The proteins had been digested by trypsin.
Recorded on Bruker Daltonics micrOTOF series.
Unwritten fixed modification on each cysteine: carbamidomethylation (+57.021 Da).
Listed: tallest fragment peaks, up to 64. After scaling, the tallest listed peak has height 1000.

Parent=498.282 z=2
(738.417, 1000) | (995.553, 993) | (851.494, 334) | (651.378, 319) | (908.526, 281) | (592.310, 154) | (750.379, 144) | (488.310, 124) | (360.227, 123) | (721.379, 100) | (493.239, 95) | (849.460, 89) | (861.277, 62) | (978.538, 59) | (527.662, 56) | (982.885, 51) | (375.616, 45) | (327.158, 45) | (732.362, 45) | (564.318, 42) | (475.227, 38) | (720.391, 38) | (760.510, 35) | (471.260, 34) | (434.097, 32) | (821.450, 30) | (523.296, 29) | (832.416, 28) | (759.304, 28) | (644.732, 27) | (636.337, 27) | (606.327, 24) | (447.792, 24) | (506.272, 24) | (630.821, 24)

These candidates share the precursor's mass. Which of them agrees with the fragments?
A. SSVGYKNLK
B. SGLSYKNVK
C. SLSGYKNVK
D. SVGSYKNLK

Answer B: SGLSYKNVK. The counts of b and y ions that match are 2 for A, 9 for B, 7 for C and 2 for D.

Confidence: 99%
Fragment assignments:
mz,ion
360.227,y3
488.310,y4
493.239,internal-SYKN
636.337,b6
651.378,y5
720.391,y6-H2O
721.379,y6-NH3
732.362,b7-H2O
738.417,y6
750.379,b7
821.450,a8
832.416,b8-NH3
849.460,b8
851.494,y7
908.526,y8
995.553,precursor